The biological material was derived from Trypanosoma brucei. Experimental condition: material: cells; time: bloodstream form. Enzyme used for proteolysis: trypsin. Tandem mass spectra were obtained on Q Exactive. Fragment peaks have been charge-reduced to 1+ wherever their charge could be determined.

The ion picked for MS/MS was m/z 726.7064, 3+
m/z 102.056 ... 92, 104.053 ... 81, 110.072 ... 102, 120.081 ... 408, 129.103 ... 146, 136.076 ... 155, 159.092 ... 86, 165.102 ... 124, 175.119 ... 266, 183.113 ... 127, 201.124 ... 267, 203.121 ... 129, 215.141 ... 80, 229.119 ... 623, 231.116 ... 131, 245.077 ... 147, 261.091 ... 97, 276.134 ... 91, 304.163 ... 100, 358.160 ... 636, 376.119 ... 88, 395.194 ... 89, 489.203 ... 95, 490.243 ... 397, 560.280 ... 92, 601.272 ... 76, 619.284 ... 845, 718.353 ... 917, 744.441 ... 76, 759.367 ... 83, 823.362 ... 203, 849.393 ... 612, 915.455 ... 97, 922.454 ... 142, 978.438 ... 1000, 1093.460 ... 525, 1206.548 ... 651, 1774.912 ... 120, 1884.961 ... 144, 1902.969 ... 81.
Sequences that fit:
#1 FQQSTEIEEDKVTNQLLR - weak, 60%
Observed mass: 2177.097 Da
Ion assignments:
- 120.08: immonium F
- 175.12: y1+
- 1884.96: y16-H2O+
- 1774.91: y15+
- 102.06: immonium E
- 276.13: b2+
- 759.37: b13-H2O++
- 1902.97: y16+
- 744.44: y6+